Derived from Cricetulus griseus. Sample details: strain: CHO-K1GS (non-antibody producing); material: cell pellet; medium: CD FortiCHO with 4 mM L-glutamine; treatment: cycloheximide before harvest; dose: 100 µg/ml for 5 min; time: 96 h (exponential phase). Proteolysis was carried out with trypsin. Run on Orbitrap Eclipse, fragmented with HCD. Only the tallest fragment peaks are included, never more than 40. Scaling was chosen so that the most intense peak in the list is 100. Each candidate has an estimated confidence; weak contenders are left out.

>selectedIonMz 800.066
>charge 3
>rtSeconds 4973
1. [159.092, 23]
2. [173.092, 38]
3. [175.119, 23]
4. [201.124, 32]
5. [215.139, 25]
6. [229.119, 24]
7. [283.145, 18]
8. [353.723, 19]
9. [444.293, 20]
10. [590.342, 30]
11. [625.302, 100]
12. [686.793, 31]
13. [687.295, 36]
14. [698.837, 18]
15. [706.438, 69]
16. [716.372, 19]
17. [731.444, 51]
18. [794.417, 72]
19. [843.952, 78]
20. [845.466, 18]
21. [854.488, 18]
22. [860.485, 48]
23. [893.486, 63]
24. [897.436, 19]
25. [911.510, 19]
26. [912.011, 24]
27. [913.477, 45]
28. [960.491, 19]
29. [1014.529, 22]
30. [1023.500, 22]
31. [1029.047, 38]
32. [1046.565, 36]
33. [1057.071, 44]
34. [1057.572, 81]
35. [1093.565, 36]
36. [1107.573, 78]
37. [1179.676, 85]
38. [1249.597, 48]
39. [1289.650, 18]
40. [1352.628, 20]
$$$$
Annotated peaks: 731.444 y7; 860.485 y8; 1046.565 y9; 201.124 a2; 229.119 b2; 159.092 immonium W; 175.119 y1; 444.293 y4; 1352.628 b13
Likeliest peptide: DLLGPVHC[Carbamidomethyl]STGSQWESTVVGLR, 90%
Elemental formula: C103H164N30O34S
Calculated mass: 2397.1747 Da
Bond coverage: 6 of 21
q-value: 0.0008
Measured neutral mass: 2397.176 Da